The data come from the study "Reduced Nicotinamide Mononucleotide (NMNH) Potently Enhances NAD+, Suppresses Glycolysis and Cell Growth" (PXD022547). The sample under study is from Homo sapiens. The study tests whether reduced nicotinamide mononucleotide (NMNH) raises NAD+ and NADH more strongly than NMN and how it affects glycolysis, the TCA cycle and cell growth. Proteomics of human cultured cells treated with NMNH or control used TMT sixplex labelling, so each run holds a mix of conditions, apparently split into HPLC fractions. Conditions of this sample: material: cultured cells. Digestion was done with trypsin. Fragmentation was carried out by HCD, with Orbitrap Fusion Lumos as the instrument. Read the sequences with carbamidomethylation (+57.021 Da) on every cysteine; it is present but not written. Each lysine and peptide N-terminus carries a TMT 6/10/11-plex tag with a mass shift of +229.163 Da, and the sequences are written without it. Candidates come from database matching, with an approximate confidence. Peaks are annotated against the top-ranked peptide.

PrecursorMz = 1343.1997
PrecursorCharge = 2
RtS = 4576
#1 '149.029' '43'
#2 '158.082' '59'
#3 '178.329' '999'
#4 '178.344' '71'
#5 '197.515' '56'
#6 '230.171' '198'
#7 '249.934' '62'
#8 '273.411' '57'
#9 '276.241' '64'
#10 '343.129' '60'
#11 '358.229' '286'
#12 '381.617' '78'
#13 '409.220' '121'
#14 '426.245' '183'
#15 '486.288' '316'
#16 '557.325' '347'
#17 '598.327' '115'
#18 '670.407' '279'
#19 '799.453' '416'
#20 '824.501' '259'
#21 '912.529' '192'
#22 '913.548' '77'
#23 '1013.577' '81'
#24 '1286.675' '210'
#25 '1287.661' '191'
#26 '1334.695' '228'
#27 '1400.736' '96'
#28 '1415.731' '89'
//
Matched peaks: 230.171 -> cleaved tag, 358.229 -> b1, 409.220 -> y4-NH3, 426.245 -> y4, 486.288 -> b2, 557.325 -> b3, 598.327 -> y6, 670.407 -> b4, 799.453 -> b5, 824.501 -> y8, 912.529 -> b6, 1013.577 -> b7, 1286.675 -> y12, 1334.695 -> parent-NH3++, 1415.731 -> y13
Top candidate: QQAIELTQEEPYSDIIATPGPR
Assignment confidence: 0.99
Modified residues: only the fixed ones
Calculated mass: 2684.3860 Da
Share of listed intensity explained: 63%
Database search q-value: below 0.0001
Neutral mass: 2684.385 Da